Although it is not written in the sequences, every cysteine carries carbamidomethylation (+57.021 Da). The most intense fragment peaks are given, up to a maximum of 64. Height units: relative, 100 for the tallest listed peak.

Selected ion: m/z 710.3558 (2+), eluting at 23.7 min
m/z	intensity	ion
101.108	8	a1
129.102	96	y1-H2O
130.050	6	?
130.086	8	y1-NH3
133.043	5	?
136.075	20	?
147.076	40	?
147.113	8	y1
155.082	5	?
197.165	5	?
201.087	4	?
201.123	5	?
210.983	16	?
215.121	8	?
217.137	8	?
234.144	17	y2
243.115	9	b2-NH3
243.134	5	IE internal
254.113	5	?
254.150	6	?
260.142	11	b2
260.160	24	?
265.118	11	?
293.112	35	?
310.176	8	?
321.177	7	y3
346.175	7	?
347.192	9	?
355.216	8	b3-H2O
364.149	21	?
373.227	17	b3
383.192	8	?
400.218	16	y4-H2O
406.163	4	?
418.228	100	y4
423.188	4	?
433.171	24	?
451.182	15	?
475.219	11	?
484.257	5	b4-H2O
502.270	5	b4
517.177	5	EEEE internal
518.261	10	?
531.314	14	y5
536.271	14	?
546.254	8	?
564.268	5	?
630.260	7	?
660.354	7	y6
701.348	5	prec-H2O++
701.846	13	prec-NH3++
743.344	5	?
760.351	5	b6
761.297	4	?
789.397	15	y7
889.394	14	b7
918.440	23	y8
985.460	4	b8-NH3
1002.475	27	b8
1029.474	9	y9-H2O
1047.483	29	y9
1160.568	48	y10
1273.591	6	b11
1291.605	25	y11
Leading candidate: KMIEEEELPSSK (prob. 99%)
Modifications: none
Formula: C60H102N14O23S
Calculated monoisotopic mass: 1418.6963 Da
Precursor error: +0.5 ppm
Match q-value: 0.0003
Protein: Uncharacterized protein LOC116287130 isoform X1 (LOC116287130, A0A6P8HAV6)
Position in protein: 526-537
Order taken from the database: none

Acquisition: This sample is of Actinia fragacea origin. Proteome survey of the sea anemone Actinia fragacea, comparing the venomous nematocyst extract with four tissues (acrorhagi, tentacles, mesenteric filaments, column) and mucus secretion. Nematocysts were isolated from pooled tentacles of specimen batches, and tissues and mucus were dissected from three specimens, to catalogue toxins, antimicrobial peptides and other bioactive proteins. Sample conditions: extract: SDT buffer protein extract, trypsin digest. Protease: trypsin. The instrument used was Q Exactive HF.